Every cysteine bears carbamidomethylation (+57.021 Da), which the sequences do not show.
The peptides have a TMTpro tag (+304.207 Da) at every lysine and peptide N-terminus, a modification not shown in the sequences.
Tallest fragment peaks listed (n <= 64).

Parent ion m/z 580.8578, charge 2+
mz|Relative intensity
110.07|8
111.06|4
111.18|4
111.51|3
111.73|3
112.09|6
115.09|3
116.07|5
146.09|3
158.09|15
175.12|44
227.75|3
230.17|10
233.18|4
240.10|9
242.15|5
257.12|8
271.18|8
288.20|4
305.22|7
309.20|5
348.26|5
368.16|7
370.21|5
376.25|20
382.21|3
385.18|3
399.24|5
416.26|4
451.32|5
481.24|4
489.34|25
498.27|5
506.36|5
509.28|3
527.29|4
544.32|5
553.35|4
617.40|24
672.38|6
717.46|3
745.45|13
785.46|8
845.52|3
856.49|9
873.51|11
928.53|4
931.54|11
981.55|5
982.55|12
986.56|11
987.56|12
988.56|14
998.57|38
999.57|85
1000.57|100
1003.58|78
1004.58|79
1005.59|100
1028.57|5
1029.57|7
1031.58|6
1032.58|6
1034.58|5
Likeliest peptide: ALQQQIR
Probability: 0.65
Next best: ALQQQLR (prob. 0.35)
Marked peaks for the first candidate:
mz,ion
175.12,y1
288.20,y2
416.26,y3
544.32,y4
672.38,y5
785.46,y6
376.25,b1
489.34,b2
617.40,b3
745.45,b4
873.51,b5
158.09,y1-17
271.18,y2-17
399.24,y3-17
527.29,y4-17
348.26,a1
717.46,a4
845.52,a5
370.21,int LQQ
385.18,int QQQ
498.27,int LQQQ
112.09,immonium R-17
305.22,cleaved tag

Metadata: The sample was taken from Homo sapiens. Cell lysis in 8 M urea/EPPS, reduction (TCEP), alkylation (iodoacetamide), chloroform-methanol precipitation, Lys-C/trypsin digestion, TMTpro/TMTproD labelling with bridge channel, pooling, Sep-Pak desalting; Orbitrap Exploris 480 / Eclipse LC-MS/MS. Conditions of this sample: material: cells. Digested with trypsin. Dissociation method: HCD.